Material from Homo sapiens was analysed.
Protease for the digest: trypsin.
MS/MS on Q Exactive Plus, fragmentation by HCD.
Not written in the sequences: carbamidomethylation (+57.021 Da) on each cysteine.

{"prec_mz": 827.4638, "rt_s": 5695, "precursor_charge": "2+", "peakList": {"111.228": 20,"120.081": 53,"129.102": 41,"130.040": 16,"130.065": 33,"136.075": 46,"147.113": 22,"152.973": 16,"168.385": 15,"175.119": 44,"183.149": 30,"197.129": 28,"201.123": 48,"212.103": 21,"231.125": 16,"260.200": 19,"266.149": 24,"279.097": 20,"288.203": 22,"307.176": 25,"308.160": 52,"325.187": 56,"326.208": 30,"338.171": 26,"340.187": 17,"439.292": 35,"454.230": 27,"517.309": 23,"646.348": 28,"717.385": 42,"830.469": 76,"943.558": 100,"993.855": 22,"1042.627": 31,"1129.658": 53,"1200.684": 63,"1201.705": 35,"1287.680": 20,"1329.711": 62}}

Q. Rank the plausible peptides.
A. NPIEASVLLAEASLAR [very strong]

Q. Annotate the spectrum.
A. 175.119 y1+, 517.309 y5+, 646.348 y6+, 717.385 y7+, 830.469 y8+, 943.558 y9+, 1042.627 y10+, 1129.658 y11+, 1200.684 y12+, 212.103 b2+, 325.187 b3+, 454.230 b4+, 307.176 b3-H2O+, 308.160 b3-NH3+, 201.123 SL internal, 340.187 PIE internal